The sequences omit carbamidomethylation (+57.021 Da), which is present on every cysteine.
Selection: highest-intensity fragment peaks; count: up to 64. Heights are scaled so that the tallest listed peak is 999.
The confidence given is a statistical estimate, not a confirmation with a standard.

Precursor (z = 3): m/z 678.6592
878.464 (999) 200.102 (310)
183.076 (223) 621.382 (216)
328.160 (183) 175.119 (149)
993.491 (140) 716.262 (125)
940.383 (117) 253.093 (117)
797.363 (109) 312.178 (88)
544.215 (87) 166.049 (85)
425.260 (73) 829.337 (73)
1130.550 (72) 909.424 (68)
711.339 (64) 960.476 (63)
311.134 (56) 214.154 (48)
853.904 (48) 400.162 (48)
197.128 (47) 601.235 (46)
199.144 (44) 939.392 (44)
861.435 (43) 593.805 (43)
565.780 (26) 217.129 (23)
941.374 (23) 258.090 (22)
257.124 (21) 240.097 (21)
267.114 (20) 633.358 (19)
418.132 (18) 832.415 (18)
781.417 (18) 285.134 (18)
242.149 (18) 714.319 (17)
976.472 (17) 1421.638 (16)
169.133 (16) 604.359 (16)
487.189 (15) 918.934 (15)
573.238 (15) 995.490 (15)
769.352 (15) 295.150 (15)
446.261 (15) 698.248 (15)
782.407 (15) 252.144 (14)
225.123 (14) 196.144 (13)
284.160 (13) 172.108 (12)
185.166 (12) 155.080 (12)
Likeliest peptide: AQQLGDGSFHDPCPVIHR
Reliability: 99%
Modified residues: only the fixed ones; Calculated mass: 2032.9537 Da; Error: +1.0 ppm; Intensity explained: 75%; Backbone bonds with an ion: 12 of 17; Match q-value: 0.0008; Precursor neutral mass: 2032.956 Da; Cleavage: one end was not made by the enzyme
Explained peaks:
878.464 (999)[y7] 200.102 (310)[b2]
183.076 (223)[b2-NH3] 621.382 (216)[y5]
328.160 (183)[b3] 175.119 (149)[y1]
993.491 (140)[y8] 716.262 (125)[none]
940.383 (117)[none] 253.093 (117)[internal HD]
797.363 (109)[y14^2+] 312.178 (88)[y2]
544.215 (87)[none] 166.049 (85)[none]
425.260 (73)[y3] 829.337 (73)[none]
1130.550 (72)[y9] 909.424 (68)[y16-NH3^2+]
711.339 (64)[y12^2+] 960.476 (63)[none]
311.134 (56)[b3-NH3] 214.154 (48)[internal QL-CO]
853.904 (48)[y15^2+] 400.162 (48)[internal FHD]
197.128 (47)[internal PV] 601.235 (46)[none]
199.144 (44)[none] 939.392 (44)[none]
861.435 (43)[y7-NH3] 593.805 (43)[none]
565.780 (26)[y9^2+] 217.129 (23)[none]
941.374 (23)[none] 258.090 (22)[internal PC]
257.124 (21)[internal QQ] 240.097 (21)[none]
267.114 (20)[none] 633.358 (19)[none]
418.132 (18)[none] 832.415 (18)[none]
781.417 (18)[y6] 285.134 (18)[internal FH]
242.149 (18)[internal QL] 714.319 (17)[none]
976.472 (17)[y8-NH3] 1421.638 (16)[none]
169.133 (16)[internal PV-CO] 604.359 (16)[y5-NH3]
487.189 (15)[internal SFHD] 918.934 (15)[none]
573.238 (15)[none] 995.490 (15)[none]
769.352 (15)[none] 295.150 (15)[y2-NH3]
446.261 (15)[none] 698.248 (15)[none]
782.407 (15)[none] 252.144 (14)[none]
225.123 (14)[none] 196.144 (13)[none]
284.160 (13)[none] 172.108 (12)[a2]
185.166 (12)[none] 155.080 (12)[none]

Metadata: The protease here was trypsin. What were the spectra measured on? Q Exactive Plus.